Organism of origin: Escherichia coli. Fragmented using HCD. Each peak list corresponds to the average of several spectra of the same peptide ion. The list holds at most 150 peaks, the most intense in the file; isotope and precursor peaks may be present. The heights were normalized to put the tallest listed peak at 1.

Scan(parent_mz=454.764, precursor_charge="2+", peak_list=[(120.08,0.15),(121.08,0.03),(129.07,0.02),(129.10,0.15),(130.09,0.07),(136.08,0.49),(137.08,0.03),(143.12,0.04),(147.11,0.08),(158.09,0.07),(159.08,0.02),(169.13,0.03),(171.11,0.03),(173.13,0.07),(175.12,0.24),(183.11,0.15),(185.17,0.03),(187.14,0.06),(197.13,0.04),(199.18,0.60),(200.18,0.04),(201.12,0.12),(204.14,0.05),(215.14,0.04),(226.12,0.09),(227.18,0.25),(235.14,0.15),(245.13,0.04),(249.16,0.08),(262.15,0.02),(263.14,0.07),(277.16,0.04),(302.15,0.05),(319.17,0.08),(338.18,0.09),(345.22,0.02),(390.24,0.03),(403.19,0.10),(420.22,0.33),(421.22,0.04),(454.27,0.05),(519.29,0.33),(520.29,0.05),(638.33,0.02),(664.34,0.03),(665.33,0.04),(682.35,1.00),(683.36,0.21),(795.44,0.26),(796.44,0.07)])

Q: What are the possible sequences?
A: ILYVTGSR - 99%

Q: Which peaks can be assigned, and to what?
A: Imm-Y (136.08) | Imm-Y 13C (137.08) | y(1)-NH3 (158.09) | int(TG) (159.08) | int(VT-CO) (173.13) | y(1) (175.12) | int(VT-H2O) (183.11) | a(2) (199.18) | a(2) 13C (200.18) | int(VT) (201.12) | b(2) (227.18) | int(YV-CO) (235.14) | y(2)-NH3 (245.13) | int(LY-CO) (249.16) | y(2) (262.15) | int(YV) (263.14) | int(LY) (277.16) | y(3)-NH3 (302.15) | y(3) (319.17) | b(3) (390.24) | y(4)-NH3 (403.19) | y(4) (420.22) | y(4) 13C (421.22) | y(5) (519.29) | y(5) 13C (520.29) | y(6)-H2O (664.34) | y(6)-NH3 (665.33) | y(6) (682.35) | y(6) 13C (683.36) | y(7) (795.44) | y(7) 13C (796.44)

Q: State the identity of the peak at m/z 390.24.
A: Assignment for m/z 390.24: b(3), i.e. the first 3 residues (ILY), charge 1+.

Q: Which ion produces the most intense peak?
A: The signal at m/z 682.35 corresponds to y(6), namely the last 6 residues (YVTGSR), charge 1+.

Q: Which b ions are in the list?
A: b2 and b3.

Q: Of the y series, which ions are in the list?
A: y1, y2, y3, y4, y5, y6 and y7.